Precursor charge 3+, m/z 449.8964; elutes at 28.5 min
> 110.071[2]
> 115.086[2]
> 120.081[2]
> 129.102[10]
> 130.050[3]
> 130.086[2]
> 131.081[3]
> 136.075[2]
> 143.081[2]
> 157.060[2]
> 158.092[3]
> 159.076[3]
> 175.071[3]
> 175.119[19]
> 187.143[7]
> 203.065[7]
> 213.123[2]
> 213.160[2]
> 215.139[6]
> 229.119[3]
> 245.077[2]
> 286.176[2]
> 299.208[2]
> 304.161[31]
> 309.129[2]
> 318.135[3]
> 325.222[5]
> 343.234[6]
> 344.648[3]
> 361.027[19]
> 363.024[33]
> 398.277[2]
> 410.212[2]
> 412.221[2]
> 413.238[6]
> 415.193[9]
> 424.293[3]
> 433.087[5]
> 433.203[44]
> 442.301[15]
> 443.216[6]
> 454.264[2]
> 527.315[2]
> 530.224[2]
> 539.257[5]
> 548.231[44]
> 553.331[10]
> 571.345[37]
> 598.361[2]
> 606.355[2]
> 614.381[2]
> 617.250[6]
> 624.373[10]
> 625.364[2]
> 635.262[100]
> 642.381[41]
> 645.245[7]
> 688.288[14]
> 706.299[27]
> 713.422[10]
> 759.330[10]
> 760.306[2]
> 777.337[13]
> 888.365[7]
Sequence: KTIVEAASDEER (confidence 0.99)
Modifications: none
Theoretical neutral mass: 1346.6678 Da
Precursor error: -0.3 ppm
Backbone bonds with an ion: 9 of 11
Source protein: Histone PARylation factor 1 (HPF1, Q9NWY4)
Location: 253-264
Protein's organism: Homo sapiens
Neutral mass: 1346.667 Da
Order not fixed by the main ion series: K1-I3
Peak identities: 115.086 AA-CO internal, 131.081 AS-CO internal, 143.081 AA internal, 158.092 y1-NH3, 159.076 AS internal, 175.071 SD-CO internal, 175.119 y1, 187.143 TI-CO internal, 203.065 SD internal, 213.123 b2-NH3, 213.160 IV internal, 215.139 TI internal, 229.119 VE internal, 245.077 DE internal, 286.176 b5^2+, 304.161 y2, 309.129 y5-H2O^2+, 318.135 y5^2+, 325.222 b3-H2O, 343.234 b3, 344.648 y6-H2O^2+, 413.238 IVEA internal, 415.193 y3-H2O, 424.293 b4-H2O, 433.203 y3, 442.301 b4, 530.224 y4-H2O, 548.231 y4, 553.331 b5-H2O, 571.345 b5, 617.250 y5-H2O, 624.373 b6-H2O, 635.262 y5, 642.381 b6, 688.288 y6-H2O, 706.299 y6, 713.422 b7, 759.330 y7-H2O, 760.306 y7-NH3, 777.337 y7, 888.365 y8-H2O

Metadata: The material is from Homo sapiens. Fragmentation type: HCD.